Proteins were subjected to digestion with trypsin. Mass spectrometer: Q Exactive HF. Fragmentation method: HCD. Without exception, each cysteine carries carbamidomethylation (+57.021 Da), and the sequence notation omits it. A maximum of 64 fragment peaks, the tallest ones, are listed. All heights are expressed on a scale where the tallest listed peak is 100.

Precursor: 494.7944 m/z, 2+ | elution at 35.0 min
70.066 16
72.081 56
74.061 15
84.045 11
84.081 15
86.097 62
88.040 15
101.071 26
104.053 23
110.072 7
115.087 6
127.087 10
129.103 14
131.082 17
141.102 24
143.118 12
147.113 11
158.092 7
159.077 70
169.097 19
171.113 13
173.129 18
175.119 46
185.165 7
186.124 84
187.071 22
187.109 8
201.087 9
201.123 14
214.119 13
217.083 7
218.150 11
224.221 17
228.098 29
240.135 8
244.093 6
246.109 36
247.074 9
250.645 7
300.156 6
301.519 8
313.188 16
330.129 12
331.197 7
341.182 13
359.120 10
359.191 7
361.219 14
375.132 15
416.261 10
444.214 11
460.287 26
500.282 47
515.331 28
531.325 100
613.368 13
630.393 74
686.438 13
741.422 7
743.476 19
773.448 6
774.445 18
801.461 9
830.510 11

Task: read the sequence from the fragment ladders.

The precursor ion at m/z 494.7944 carries charge 2+, so its neutral mass is 987.574 Da.

The y-ion series, read from the C-terminus, with a start of 19.018 (water plus a proton):
y1 175.119: +156.101 = R
y3 361.219: +186.100 = a gap consistent with S + V
y4 460.287: +99.068 = V
y5 531.325: +71.038 = A
y6 630.393: +99.068 = V
y7 743.476: +113.083 = L/I
y8 830.510: +87.034 = S
Difference between MH+ and the last y ion: 158.07 = a gap consistent with A + S, or G + T

The b series goes from the N-terminus, and its starting value is a proton (1.007):
b2 159.077: +158.070 = a gap consistent with A + S, or G + T
b3 246.109: +87.032 = S
b4 359.191: +113.082 = L/I

The steps fix <gap 158.070>SLVAV<gap 186.100>R, where a mass stands for residues that they leave open. Each L may be isoleucine.

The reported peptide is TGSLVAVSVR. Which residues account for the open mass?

The gap of 158.070 is TG, calculated 158.069.
The gap of 186.100 is SV, calculated 186.100.
Its calculated mass is 987.571 Da, and the precursor gives 987.574.

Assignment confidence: very high
Ion assignments:
mz,ion
72.081,imm. V
74.061,a1
86.097,imm. L/I
131.082,a2
143.118,internal-VA-CO
158.092,y1-NH3
159.077,b2
169.097,internal-VS-H2O
171.113,internal-VA
173.129,internal-SL-CO
175.119,y1
187.109,internal-VS
201.123,internal-SL
228.098,b3-H2O
246.109,b3
331.197,a4
341.182,b4-H2O
359.191,b4
361.219,y3
460.287,y4
531.325,y5
613.368,y6-NH3
630.393,y6
743.476,y7
830.510,y8